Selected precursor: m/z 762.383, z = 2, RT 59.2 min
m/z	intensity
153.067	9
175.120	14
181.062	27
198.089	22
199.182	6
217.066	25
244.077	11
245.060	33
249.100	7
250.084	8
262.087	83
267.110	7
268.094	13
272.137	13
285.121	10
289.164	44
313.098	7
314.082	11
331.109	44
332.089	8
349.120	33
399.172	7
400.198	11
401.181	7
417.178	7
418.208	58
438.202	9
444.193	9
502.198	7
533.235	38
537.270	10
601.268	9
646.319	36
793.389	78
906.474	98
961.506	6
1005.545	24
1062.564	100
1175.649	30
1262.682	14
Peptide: M[+15.9949]NSLGVLFLDENR
Reliability: 99%
Lower-ranked matches: none in contention
Elemental formula: C65H106N18O22S
Monoisotopic mass: 1522.7450 Da
Bonds covered: 11 of 12
Source protein: Growth/differentiation factor 10 (GDF10, P55107)
Peak annotations:
mz,ion
175.120,y1
198.089,b2-CH4SO
244.077,b2-H2O
245.060,b2-NH3
262.087,b2
272.137,y2-NH3
285.121,b3-CH4SO
289.164,y2
331.109,b3-H2O
349.120,b3
400.198,y3-H2O
401.181,y3-NH3
418.208,y3
444.193,b4-H2O
502.198,b5-NH3
533.235,y4
601.268,b6-NH3
646.319,y5
793.389,y6
906.474,y7
1005.545,y8
1062.564,y9
1175.649,y10
1262.682,y11

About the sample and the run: Organism: Homo sapiens. The sample was digested using trypsin. The method of fragmentation was HCD.